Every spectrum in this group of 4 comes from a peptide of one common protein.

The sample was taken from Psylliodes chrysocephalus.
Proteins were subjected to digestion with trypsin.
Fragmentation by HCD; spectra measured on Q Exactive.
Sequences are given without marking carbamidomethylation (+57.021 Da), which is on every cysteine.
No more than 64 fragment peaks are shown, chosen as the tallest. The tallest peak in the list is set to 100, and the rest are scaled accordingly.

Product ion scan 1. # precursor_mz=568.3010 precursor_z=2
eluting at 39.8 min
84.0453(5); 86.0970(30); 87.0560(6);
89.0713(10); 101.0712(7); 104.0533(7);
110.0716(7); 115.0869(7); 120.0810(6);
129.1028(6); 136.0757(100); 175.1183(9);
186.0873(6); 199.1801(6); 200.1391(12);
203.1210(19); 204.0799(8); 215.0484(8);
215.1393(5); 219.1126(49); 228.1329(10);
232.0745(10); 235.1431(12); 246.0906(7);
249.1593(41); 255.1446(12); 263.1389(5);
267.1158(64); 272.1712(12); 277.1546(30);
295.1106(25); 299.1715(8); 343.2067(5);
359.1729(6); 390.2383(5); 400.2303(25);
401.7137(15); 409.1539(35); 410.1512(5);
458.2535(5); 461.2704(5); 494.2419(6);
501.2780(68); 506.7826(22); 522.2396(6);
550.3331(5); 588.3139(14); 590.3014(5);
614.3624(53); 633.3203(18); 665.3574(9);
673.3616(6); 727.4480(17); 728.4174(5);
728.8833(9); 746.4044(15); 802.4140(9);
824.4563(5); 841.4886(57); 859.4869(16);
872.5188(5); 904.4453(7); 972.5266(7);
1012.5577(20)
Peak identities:
y1	175.1183
y2	272.1712
y3	343.2067
y4	400.2303
y5	501.2780
y6	614.3624
y7	727.4480
y8	841.4886
y9	972.5266
b2	295.1106
b3	409.1539
b4	522.2396
y2-17	255.1446
y6-17(2+)	299.1715
y8-17	824.4563
a2	267.1158
a4	494.2419
int NL-28	200.1391
int LT	215.1393
int NL	228.1329
int MN	246.0906
int MNL	359.1729
L/I immonium	86.0970
N immonium	87.0560
M immonium	104.0533
Y immonium	136.0757
What it could be: {"YMNLLTGAPR": "99%"}

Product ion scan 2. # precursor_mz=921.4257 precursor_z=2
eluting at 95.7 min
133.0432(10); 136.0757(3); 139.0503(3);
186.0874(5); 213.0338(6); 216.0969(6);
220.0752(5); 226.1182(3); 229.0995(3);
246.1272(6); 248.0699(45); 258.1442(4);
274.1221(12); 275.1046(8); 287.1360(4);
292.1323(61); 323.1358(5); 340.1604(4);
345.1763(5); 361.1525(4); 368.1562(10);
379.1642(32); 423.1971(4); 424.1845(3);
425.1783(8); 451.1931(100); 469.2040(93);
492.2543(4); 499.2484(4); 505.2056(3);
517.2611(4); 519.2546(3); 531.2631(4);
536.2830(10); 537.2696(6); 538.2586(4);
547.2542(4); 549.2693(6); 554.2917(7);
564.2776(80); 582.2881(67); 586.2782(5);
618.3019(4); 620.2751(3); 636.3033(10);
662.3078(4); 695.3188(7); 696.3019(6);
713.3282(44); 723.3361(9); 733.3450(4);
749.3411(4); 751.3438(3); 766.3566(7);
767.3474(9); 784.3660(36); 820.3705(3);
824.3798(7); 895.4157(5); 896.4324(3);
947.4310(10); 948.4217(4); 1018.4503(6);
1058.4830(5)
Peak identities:
y2	292.1323
y3	379.1642
y5	549.2693
y6	636.3033
y7	723.3361
y8	824.3798
y9	895.4157
y10	1058.4830
b4	368.1562
b5	469.2040
b6	582.2881
b7	713.3282
b8	784.3660
b9	947.4310
y2-18	274.1221
y3-18	361.1525
y5-18	531.2631
b5-18	451.1931
b6-18	564.2776
b7-18	695.3188
b7-17	696.3019
b8-18	766.3566
a3	226.1182
a4	340.1604
a6	554.2917
int AN	186.0874
int NT	216.0969
int SC-28	220.0752
int SC	248.0699
int SGL	258.1442
int ANT	287.1360
int SSGL	345.1763
C(cam) immonium	133.0432
Y immonium	136.0757
What it could be: {"[-17.0265]-QAANTLMAYATSSGLSCL": "99%"}

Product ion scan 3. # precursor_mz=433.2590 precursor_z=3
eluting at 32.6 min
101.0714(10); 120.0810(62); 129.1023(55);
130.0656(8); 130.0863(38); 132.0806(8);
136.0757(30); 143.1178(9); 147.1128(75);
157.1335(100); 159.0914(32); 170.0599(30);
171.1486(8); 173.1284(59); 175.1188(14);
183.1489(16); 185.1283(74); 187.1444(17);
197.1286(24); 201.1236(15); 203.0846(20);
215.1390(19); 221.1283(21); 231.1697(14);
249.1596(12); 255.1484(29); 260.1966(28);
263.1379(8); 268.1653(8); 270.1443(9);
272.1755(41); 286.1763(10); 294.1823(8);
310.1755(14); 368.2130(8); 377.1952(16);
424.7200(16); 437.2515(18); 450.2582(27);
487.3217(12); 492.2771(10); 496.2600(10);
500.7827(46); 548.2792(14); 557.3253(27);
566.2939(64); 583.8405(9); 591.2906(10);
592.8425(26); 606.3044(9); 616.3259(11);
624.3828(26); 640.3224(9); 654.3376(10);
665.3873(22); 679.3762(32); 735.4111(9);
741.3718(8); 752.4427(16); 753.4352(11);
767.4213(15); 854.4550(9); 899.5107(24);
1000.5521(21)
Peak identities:
y1	147.1128
y2	260.1966
y4	487.3217
y5	624.3828
y6	752.4427
y7	899.5107
y7(2+)	450.2582
y8	1000.5521
y8(2+)	500.7827
y9(2+)	557.3253
y10(2+)	592.8425
b2	185.1283
y1-18	129.1023
y1-17	130.0863
y6-17	735.4111
y6-17(2+)	368.2130
y10-18(2+)	583.8405
a2	157.1335
int LT-28	187.1444
int LT-18	197.1286
int LT	215.1390
int ALT-18	268.1653
int ALT	286.1763
Q immonium	101.0714
F immonium	120.0810
What it could be: {"IALTFQHQVLK": "99%"}

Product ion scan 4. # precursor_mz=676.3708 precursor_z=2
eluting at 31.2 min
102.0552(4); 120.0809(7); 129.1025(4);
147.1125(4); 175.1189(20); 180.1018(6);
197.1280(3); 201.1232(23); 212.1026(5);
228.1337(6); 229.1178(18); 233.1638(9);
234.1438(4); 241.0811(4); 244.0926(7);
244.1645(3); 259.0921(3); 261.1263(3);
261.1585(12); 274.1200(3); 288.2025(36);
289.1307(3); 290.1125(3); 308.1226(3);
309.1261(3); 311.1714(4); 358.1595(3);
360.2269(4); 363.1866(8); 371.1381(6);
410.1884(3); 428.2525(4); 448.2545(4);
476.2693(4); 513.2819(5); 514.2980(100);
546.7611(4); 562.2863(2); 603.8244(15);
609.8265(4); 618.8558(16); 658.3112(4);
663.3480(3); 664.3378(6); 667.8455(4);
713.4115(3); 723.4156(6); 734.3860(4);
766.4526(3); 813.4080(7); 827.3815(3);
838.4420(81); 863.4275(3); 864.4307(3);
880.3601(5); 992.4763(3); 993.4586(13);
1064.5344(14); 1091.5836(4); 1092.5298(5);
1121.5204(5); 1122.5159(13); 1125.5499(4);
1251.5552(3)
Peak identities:
y1	175.1189
y2	288.2025
y4	514.2980
y10(2+)	618.8558
b2	244.0926
b4	513.2819
b6	723.4156
b7	838.4420
b9	1064.5344
int LD-28	201.1232
int LD	229.1178
E immonium	102.0552
What it could be: {"DQIRPLDPEIR": "99%"}

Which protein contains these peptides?
MICOS complex subunit MIC60 (PSYICH_LOCUS14393, A0A9P0D8Y2).

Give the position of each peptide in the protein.
IALTFQHQVLK (431-441), DQIRPLDPEIR (551-561), YMNLLTGAPR (679-688), QAANTLMAYATSSGLSCL (706-723).

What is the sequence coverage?
Residue count: 50 covered of 723 total (7%).